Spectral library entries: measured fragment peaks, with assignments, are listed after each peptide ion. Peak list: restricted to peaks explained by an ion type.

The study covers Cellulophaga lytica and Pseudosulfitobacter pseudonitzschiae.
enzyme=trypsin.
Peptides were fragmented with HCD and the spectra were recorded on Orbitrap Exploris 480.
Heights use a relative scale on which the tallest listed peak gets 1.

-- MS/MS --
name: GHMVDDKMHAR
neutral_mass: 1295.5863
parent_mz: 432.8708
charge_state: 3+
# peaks
104.053 | 0.25 "imm. M"
110.072 | 0.21 "imm. H"
167.093 | 0.41 "a2"
175.119 | 0.47 "y1"
192.111 | 0.13 "y3++"
195.088 | 1.00 "b2"
246.156 | 0.16 "y2"
257.631 | 0.13 "y4++"
321.680 | 0.19 "y5++"
326.129 | 0.25 "b3"
379.192 | 0.36 "y6++"
383.216 | 0.58 "y3"
413.863 | 0.13 "y10+++"
436.703 | 0.32 "y7++"
486.244 | 0.32 "y8++"
514.255 | 0.67 "y4"
551.760 | 0.70 "y9++"
757.382 | 0.12 "y6"
872.400 | 0.34 "y7"
971.484 | 0.12 "y8"
P(correct): 0.99

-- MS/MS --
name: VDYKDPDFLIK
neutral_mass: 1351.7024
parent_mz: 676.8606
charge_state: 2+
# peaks
120.081 | 0.11 "imm. F"
129.102 | 1.00 "y1-H2O"
130.087 | 0.10 "y1-NH3"
136.076 | 0.23 "imm. Y"
147.113 | 0.24 "y1"
187.108 | 0.04 "a2"
215.104 | 0.05 "b2"
242.187 | 0.08 "y2-H2O"
260.198 | 0.13 "y2"
360.157 | 0.06 "b3-H2O"
407.196 | 0.07 "internal DYK"
473.239 | 0.05 "internal PDFL"
488.279 | 0.09 "y8++"
520.350 | 0.08 "y4"
569.811 | 0.22 "y9++"
586.322 | 0.05 "internal PDFLI"
621.284 | 0.13 "b5"
627.327 | 0.10 "y10++"
732.430 | 0.38 "y6"
833.368 | 0.06 "b7"
847.459 | 0.32 "y7"
975.556 | 0.12 "y8"
980.443 | 0.09 "b8"
1093.521 | 0.12 "b9"
1138.603 | 0.06 "y9"
P(correct): 0.99